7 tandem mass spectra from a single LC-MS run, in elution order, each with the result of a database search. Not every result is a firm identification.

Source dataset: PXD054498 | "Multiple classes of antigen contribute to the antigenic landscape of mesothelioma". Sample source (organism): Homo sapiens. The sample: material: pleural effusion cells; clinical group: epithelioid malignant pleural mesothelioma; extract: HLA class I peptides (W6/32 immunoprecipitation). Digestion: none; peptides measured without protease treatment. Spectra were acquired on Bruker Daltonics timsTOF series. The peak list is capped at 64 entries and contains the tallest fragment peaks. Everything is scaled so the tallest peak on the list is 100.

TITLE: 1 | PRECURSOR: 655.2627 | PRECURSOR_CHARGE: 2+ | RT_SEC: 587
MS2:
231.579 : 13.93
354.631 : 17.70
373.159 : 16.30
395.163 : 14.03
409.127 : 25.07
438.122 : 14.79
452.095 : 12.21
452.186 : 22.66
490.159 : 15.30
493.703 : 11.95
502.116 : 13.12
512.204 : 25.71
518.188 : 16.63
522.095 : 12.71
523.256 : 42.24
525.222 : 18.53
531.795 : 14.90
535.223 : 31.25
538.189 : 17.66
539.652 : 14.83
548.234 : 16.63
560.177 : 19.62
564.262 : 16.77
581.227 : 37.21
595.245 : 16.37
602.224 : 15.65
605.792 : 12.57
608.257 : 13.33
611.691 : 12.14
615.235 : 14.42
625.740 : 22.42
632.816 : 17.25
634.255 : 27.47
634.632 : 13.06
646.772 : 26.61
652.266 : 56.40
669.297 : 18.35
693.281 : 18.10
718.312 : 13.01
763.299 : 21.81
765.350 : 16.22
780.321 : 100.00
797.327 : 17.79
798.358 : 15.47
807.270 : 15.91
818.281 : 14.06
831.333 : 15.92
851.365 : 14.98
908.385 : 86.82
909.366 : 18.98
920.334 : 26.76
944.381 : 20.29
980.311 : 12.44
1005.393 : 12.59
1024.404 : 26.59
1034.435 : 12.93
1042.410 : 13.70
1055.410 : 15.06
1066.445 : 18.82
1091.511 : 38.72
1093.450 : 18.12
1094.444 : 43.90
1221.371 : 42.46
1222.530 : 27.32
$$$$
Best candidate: unidentified

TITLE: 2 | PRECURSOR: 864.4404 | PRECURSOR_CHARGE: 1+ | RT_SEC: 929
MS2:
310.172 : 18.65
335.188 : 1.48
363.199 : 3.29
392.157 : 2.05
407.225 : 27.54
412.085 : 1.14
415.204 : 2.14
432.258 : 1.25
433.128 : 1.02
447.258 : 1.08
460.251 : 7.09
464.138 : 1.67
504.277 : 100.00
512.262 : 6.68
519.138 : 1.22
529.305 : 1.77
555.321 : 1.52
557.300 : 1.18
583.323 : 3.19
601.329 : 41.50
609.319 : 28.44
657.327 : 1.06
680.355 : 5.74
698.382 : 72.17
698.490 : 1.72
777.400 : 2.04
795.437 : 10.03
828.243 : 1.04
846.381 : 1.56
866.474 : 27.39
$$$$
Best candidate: SPAPPPAEV (0.65); SPPAPTPTP (0.25)
The evidence is split between these peptides.
Ions assigned (best match):
m/z 415.204: y4
m/z 512.262: y5
m/z 609.319: y6
m/z 680.355: y7
m/z 777.400: y8

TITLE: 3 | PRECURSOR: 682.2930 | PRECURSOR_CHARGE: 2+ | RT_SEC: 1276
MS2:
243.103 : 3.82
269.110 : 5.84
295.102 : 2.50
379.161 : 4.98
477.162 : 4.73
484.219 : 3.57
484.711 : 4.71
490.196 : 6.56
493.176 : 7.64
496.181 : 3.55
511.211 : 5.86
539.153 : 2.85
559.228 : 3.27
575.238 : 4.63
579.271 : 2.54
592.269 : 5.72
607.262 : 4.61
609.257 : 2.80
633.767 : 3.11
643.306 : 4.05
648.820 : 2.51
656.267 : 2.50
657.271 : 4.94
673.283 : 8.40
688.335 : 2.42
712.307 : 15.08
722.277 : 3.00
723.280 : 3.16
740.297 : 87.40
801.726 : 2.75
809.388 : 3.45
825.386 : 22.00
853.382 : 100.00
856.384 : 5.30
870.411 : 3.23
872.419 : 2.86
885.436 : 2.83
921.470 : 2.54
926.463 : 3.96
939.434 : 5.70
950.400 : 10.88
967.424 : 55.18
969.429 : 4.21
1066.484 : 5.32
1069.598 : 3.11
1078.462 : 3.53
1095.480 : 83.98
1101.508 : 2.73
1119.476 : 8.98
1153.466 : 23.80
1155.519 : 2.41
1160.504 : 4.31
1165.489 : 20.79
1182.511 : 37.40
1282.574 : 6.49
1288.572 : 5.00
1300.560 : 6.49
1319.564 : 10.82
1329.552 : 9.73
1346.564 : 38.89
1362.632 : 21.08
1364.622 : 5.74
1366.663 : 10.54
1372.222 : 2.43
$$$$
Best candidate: RSMDSYLNQSY (0.95)
PTMs: none | Monoisotopic mass: 1362.5874 Da | Cleavages seen: 5 of 10 | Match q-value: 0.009
Ions assigned:
m/z 243.103: int. NQ
m/z 269.110: y2
m/z 379.161: y3-H2O
m/z 484.219: b8++
m/z 511.211: y4
m/z 559.228: b5-H2O
m/z 607.262: y5-NH3
m/z 673.283: parent-H2O++
m/z 712.307: a6
m/z 740.297: b6
m/z 825.386: a7
m/z 853.382: b7
m/z 856.384: y7-H2O
m/z 939.434: a8
m/z 950.400: b8-NH3
m/z 967.424: b8
m/z 1078.462: b9-NH3
m/z 1095.480: b9
m/z 1165.489: b10-NH3
m/z 1182.511: b10

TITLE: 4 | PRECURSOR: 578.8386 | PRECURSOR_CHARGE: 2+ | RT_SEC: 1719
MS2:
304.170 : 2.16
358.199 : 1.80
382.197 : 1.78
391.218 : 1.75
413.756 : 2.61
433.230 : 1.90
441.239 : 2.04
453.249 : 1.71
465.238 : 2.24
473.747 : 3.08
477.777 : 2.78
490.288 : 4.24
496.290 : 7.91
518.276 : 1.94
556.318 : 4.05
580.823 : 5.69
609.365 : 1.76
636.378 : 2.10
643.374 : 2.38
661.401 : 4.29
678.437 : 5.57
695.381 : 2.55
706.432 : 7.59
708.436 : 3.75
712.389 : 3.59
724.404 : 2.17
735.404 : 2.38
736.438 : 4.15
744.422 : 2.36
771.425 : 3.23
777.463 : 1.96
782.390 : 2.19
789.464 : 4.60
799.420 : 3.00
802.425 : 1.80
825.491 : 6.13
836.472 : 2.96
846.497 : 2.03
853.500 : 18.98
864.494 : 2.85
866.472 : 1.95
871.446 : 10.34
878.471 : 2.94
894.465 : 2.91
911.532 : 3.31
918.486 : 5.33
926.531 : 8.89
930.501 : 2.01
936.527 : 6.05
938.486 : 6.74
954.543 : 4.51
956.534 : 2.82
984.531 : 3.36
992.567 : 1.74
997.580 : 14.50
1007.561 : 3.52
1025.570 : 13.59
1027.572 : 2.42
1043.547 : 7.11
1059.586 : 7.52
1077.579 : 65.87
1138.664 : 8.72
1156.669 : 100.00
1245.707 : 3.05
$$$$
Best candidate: RPNKPLFTAL (0.95)
PTMs: none | Monoisotopic mass: 1155.6764 Da | Cleavages seen: 6 of 9 | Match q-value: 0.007
Ions assigned:
m/z 433.230: y4-H2O
m/z 477.777: b8++
m/z 496.290: b4
m/z 643.374: y6-H2O
m/z 661.401: y6
m/z 678.437: a6
m/z 706.432: b6
m/z 789.464: y7
m/z 836.472: b7-NH3
m/z 853.500: b7
m/z 936.527: b8-H2O
m/z 954.543: b8
m/z 997.580: a9
m/z 1007.561: b9-H2O
m/z 1025.570: b9
m/z 1156.669: parent

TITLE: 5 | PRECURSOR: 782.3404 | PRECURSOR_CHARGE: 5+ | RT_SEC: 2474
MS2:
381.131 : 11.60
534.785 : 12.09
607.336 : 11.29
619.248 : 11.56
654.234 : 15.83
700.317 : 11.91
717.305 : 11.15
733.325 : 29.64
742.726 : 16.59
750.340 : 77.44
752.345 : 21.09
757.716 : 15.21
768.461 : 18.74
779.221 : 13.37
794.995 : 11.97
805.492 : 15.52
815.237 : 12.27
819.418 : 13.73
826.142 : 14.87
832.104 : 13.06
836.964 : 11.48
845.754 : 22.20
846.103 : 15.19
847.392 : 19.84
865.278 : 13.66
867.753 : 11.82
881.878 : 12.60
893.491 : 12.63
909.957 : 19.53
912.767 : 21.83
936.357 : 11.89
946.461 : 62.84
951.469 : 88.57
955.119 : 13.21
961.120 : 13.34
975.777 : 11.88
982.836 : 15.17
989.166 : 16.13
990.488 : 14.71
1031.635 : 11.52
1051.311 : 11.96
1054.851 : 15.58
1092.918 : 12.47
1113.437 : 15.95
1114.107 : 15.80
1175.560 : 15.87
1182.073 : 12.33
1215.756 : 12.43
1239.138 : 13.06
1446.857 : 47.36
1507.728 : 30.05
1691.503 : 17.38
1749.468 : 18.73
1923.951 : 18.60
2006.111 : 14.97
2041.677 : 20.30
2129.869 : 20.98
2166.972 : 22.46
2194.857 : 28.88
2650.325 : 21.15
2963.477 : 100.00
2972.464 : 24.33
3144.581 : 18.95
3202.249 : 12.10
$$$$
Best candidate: no peptide assigned

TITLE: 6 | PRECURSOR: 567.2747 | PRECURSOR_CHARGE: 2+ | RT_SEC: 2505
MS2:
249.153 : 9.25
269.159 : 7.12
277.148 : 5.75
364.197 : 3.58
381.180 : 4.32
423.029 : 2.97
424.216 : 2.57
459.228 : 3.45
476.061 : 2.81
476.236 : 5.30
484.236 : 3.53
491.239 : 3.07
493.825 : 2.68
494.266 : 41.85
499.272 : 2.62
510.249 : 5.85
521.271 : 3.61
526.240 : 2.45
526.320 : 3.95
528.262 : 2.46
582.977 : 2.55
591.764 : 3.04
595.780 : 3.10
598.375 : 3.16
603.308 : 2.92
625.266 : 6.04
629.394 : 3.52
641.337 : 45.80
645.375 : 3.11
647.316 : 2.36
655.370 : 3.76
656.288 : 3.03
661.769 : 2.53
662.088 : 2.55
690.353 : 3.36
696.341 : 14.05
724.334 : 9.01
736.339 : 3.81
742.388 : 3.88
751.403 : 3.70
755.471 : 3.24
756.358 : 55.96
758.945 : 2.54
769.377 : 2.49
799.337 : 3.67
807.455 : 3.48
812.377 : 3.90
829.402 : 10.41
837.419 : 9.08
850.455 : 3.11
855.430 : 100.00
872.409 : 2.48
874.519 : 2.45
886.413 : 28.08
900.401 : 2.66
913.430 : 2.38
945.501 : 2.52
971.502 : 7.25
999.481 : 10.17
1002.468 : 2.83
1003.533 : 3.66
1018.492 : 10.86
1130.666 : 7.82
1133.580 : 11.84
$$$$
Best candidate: unidentified
Seems to contain ions of: LYVDFPQHL [z=2] - y2 269.159, y4 494.266, y5 641.337, y6 756.358, y7 855.430, y8 1018.492

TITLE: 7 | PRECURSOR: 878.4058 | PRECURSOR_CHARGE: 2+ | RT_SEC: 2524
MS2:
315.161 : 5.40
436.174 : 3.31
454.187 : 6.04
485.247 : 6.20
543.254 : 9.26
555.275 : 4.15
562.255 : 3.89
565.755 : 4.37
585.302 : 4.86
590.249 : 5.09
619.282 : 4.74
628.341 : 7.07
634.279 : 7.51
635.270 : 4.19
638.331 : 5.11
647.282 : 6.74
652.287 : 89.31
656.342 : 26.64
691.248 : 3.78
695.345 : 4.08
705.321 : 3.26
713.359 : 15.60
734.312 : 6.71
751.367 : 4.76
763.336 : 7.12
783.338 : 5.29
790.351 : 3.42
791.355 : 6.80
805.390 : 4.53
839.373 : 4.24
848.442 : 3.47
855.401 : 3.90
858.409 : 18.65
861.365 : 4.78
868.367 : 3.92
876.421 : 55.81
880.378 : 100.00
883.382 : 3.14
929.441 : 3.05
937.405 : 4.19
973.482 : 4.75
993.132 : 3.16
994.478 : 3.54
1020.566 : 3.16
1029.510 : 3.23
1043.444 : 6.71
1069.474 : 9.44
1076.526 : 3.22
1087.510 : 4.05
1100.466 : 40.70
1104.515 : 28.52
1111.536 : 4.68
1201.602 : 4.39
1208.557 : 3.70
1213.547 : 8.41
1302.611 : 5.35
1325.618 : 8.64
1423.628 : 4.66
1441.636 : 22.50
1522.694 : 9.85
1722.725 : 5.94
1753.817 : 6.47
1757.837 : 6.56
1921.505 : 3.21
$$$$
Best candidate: none found